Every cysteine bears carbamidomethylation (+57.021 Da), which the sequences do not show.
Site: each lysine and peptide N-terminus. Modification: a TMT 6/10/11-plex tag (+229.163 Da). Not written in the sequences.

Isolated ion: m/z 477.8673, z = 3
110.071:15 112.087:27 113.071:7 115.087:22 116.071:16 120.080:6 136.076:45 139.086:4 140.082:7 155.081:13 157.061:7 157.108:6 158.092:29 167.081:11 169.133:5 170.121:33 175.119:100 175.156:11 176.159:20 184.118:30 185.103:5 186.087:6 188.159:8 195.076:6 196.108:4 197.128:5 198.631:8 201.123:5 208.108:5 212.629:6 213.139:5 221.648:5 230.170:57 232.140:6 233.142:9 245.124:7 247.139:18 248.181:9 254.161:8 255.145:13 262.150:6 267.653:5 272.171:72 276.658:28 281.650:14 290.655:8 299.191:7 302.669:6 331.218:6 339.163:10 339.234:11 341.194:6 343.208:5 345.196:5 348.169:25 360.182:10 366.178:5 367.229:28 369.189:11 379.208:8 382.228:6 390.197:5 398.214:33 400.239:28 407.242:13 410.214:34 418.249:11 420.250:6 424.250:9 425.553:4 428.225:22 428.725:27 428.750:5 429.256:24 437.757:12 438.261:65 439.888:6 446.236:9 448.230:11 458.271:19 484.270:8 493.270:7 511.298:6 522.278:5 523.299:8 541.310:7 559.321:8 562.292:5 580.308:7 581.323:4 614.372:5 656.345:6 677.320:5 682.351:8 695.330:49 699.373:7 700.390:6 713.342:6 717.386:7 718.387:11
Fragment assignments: 175.119 = y1 +R; 272.171 = y2 +P; 367.229 = b1 +H; 184.118 = b1++; 424.250 = b2 +G; 212.629 = b2++; 157.108 = y1-H2O; 158.092 = y1-NH3; 254.161 = y2-H2O; 255.145 = y2-NH3; 341.194 = y3-H3PO4; 428.225 = y4-H3PO4; 541.310 = y5-H3PO4; 493.270 = b3-H3PO4; 247.139 = b3-H3PO4++; 580.308 = b4-H3PO4; 290.655 = b4-H3PO4++; 695.330 = b5-H3PO4; 348.169 = b5-H3PO4++; 448.230 = b7-H3PO4++; 339.234 = a1; 110.071 = immonium H; 112.087 = immonium R-NH3; 230.170 = cleaved tag
Best match: HGS(+79.97)SDISS(+79.97)PR [0.80]; else HGSS(+79.97)DISS(+79.97)PR [0.15]
The peaks do not settle the modification site.
Precursor neutral mass: 1430.580 Da

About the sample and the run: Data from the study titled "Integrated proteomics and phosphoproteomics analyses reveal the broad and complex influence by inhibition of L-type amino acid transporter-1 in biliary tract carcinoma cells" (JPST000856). The biological source of the sample is Homo sapiens. Sample conditions: strain: KKU-100; material: biliary tract cancer cells; extract: IMAC phosphopeptide enrichment. Protease used: trypsin. Instrument for these spectra: Q Exactive.